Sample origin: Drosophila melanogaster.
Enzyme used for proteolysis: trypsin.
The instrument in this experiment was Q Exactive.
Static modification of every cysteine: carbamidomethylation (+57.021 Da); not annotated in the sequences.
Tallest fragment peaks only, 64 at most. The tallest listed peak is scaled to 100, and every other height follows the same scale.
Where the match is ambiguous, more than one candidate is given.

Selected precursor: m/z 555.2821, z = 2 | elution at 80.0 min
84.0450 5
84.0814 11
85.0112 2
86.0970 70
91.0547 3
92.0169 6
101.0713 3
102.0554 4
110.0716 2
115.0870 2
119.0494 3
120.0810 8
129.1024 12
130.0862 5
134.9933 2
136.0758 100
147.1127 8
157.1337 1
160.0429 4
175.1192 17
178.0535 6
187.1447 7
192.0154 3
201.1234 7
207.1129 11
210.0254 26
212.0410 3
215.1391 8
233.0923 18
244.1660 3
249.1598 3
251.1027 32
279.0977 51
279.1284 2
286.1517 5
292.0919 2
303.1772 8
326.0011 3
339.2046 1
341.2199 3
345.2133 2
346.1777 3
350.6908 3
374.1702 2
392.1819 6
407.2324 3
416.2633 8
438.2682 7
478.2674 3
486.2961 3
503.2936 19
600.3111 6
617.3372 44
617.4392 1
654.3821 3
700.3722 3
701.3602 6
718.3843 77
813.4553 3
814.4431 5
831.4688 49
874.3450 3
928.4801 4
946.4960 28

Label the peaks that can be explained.
84.0450 -> imm Q-NH3, 86.0970 -> imm L/I, 101.0713 -> imm Q, 136.0758 -> imm Y, 175.1192 -> y1, 187.1447 -> LT-CO internal, 201.1234 -> SL internal, 215.1391 -> LT internal, 251.1027 -> a2, 279.0977 -> b2, 286.1517 -> y2-NH3, 303.1772 -> y2, 350.6908 -> y6-H2O^2, 374.1702 -> b3-H2O, 392.1819 -> b3, 407.2324 -> y7-H2O^2, 416.2633 -> y3, 503.2936 -> y4, 600.3111 -> y5-NH3, 617.3372 -> y5, 700.3722 -> y6-H2O, 701.3602 -> y6-NH3, 718.3843 -> y6, 813.4553 -> y7-H2O, 814.4431 -> y7-NH3, 831.4688 -> y7, 928.4801 -> y8-H2O, 946.4960 -> y8

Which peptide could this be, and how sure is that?
YDLTNSLQR
Confidence: almost certain, 99%